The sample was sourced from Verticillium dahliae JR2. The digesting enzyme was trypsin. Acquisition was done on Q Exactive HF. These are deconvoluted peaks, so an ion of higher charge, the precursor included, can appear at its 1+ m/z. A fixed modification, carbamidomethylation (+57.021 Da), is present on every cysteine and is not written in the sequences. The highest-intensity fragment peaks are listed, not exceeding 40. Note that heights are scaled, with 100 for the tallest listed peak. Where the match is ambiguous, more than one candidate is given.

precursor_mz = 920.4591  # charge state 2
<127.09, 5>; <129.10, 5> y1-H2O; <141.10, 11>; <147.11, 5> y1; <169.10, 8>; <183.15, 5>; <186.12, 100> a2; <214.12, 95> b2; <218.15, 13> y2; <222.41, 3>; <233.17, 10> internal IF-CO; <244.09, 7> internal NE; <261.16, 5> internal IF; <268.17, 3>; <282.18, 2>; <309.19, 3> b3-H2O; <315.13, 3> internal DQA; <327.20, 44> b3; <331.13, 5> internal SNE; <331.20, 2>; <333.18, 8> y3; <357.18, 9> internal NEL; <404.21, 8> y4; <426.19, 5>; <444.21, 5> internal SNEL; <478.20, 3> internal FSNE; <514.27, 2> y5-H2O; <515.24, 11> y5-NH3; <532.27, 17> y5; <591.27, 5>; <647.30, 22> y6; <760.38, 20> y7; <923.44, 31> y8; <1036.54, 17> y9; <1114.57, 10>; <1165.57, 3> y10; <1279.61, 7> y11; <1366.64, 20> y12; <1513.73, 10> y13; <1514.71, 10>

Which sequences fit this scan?
NVIFSNELYLDQADAK, 99%

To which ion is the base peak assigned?
At m/z 186.12 the ion is a2, which denotes the first 2 residues (NV), charge 1+, minus CO.